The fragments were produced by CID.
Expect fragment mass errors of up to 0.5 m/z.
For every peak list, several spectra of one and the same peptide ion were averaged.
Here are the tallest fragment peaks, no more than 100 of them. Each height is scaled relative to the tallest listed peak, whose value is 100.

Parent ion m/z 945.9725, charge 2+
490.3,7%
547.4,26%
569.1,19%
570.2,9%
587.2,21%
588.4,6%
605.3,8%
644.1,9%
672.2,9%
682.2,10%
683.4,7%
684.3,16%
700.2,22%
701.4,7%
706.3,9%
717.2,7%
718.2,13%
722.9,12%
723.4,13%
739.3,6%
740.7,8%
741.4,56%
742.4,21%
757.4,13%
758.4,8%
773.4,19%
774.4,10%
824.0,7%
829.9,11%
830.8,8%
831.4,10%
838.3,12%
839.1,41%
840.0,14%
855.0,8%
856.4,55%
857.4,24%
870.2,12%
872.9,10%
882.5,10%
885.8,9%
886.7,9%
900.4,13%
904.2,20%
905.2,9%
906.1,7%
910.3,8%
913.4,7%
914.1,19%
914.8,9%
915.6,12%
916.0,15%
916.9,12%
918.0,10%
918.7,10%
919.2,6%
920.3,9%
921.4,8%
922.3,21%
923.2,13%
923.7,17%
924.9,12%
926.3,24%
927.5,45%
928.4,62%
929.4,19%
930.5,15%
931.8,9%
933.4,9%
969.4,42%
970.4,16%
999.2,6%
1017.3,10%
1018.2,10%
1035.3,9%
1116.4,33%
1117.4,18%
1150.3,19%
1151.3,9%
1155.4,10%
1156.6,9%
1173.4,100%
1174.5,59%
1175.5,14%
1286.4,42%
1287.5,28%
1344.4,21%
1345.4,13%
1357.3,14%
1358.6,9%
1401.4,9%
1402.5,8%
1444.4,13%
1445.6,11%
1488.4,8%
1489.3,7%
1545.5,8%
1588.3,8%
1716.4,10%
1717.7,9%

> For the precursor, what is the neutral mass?
1889.930 Da. Working: subtract the proton mass 1.00728 from the m/z, then multiply by 2.

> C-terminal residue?
That is arginine (R).

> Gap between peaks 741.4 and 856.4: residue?
That is a gap of 115.0, so it matches aspartate (D) (residue mass 115.0).

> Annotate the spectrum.
490.3  y4
684.3  y6 +HG
741.4  y7 +G
856.4  y8 +D
969.4  y9 +L
1116.4  y10 +F
1173.4  y11 +G
1286.4  y12 +L
1444.4  y14 +SA
722.9  y14²⁺
1545.5  y15 +T
773.4  y15²⁺
839.1  y16²⁺ +M
605.3  b6
718.2  b7 +L
922.3  b9 +GF
1035.3  b10 +L
1150.3  b11 +D
1344.4  b13 +GH
1401.4  b14 +G
1488.4  b15 +S
1155.4  y11-H2O
700.2  b7-H2O
757.4  b8-H2O
587.2  b6-H2O or y11²⁺
742.4  y7 13C
758.4  b8-H2O 13C
857.4  y8 13C
923.2  b9 13C
970.4  y9 13C
1117.4  y10 13C
1151.3  b11 13C
1156.6  y11-H2O 13C
1174.5  y11 13C
1287.5  y12 13C
1345.4  b13 13C
1402.5  b14 13C
1445.6  y14 13C
1489.3  b15 13C

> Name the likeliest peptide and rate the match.
TLMTSALGFLDGHGSVER
Match probability: 0.99

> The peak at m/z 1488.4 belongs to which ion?
Peak at m/z 1488.4, assigned b15: the first 15 residues (TLMTSALGFLDGHGS), charge 1+.

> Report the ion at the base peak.
Ion y11 is the peak at m/z 1173.4: the last 11 residues (GFLDGHGSVER), charge 1+.

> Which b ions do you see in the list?
b6, b7, b9, b10, b11, b13, b14 and b15.